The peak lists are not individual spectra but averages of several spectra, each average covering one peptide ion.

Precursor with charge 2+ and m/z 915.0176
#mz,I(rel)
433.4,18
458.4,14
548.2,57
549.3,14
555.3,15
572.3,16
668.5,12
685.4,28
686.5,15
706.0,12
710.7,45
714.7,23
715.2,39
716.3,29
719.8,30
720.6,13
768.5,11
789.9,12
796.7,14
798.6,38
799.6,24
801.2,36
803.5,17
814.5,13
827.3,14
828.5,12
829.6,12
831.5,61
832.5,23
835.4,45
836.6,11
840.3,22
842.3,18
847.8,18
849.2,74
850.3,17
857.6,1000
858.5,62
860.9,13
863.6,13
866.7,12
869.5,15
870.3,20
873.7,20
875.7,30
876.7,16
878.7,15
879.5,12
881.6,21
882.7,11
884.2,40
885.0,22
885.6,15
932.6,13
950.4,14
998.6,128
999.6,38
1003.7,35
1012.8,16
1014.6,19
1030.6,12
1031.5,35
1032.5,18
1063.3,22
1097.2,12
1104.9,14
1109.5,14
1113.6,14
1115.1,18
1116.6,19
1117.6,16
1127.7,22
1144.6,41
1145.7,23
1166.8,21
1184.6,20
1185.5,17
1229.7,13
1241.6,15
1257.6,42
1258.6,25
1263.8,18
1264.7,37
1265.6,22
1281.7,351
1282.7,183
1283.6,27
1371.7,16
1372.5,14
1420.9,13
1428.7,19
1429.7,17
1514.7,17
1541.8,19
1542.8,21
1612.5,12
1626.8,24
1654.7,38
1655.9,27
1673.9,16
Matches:
- DLYRPGETVILNGLLR: firm
Protein: Alpha-2-macroglobulin (yfhM, P76578); Location: 395-410
Explained peaks:
857.6: y15++
1281.7: y12
1282.7: y12 13C
998.6: y9
831.5: b7
548.2: b4
1257.6: b11
1144.6: b10
798.6: y7
999.6: y9 13C
1264.7: y12-NH3
1031.5: b9
685.4: y6
1258.6: b11 13C
799.6: y7 13C
1626.8: a15
1145.7: b10 13C
832.5: b7 13C
1127.7: y10
1265.6: y12-NH3 13C
1166.8: y11-H2O
1184.6: y11
1032.5: b9 13C
1185.5: y11 13C
686.5: y6 13C
549.3: b4 13C

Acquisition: The analysed material came from Escherichia coli. Ions fragmented via CID. Expect fragment mass errors of up to 0.5 m/z.